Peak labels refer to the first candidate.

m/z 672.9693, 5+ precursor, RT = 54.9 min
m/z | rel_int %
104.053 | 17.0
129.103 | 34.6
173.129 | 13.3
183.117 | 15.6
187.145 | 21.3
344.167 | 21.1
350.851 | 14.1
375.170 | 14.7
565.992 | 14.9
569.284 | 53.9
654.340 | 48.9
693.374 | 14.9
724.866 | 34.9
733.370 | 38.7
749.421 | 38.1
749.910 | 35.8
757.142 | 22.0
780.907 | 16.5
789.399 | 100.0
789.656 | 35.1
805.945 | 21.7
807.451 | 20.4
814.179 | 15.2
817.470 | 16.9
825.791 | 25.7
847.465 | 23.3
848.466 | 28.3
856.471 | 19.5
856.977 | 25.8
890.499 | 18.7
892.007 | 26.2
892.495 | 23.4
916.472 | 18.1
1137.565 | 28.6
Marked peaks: [(104.05, "immonium M"), (375.17, "b3"), (569.28, "y10++"), (654.34, "y12++"), (724.87, "y14-NH3++"), (733.37, "y14++"), (749.42, "b13++"), (780.91, "y15-H2O++"), (805.95, "b14++"), (847.47, "b15-H2O++"), (856.47, "b15++"), (856.98, "b15++ isotope"), (892.01, "b16++"), (1137.57, "y10")]
Candidates, best first:
1. MDKILANEEIRALITALGTGIGEDFDLSKAR - high
Modified residues: none
Formula: C146H246N40O48S
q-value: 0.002
Source protein: DNA gyrase subunit B (gyrB, A0A1M6D121)
Location: 461-491
Precursor neutral mass: 3359.810 Da

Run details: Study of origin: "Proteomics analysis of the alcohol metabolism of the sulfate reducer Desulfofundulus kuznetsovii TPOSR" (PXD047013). The sample analysed here came from Desulfofundulus sp. TPOSR. The sample: strain: TPOSR (DSM 110707); genome: GCF_011393055.1; material: cells; treatment: lactate (20 mM) as electron donor; time: mid-exponential phase. Peptides were produced with trypsin as the protease. Instrument = Orbitrap Exploris 480; fragmentation = HCD.